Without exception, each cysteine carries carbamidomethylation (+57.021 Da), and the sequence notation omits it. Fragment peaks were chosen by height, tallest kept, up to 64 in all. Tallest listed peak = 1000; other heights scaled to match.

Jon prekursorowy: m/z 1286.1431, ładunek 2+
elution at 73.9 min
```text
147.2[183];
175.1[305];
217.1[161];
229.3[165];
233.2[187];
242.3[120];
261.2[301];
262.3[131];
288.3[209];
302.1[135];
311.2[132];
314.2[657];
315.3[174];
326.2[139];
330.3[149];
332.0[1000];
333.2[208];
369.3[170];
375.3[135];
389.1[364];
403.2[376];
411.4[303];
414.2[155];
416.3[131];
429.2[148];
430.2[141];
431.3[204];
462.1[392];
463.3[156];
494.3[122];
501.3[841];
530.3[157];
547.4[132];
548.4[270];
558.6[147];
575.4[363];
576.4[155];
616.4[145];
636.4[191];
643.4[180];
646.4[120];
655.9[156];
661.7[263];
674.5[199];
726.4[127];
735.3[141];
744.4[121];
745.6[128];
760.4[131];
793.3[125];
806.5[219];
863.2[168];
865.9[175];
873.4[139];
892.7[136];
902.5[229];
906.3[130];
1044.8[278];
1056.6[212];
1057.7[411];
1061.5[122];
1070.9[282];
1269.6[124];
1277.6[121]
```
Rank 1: DTDVPYSNIVALN(+0.98)EHAAVLHYTK, probability 55% or DTDVPYSNIVALNEHAAVLHYTK as its M+1 isotope, probability 20% or DTDVPYSN(+0.98)IVALNEHAAVLHYTK, probability 5%
Measured neutral mass: 2570.272 Da
Peak assignments, assuming the first: 332.0 -> b3 | 314.2 -> b3-18 | 403.2 -> a4 | 411.4 -> y3 | 548.4 -> y4 | 661.7 -> y5 | 902.5 -> y8 | 431.3 -> b4 | 147.2 -> y1 | 643.4 -> y5-18 | 217.1 -> b2 | 530.3 -> y4-18 | 760.4 -> y6 or b7-18

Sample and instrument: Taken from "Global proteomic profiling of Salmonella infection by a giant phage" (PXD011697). The sample under study is from Salmonella phage SPN3US. Recorded for this sample: material: cells; medium: M9CA medium with glucose. Digestion protease: trypsin. What were the spectra measured on? Orbitrap Fusion Lumos. The fragment scans are low resolution (about ±0.5 m/z).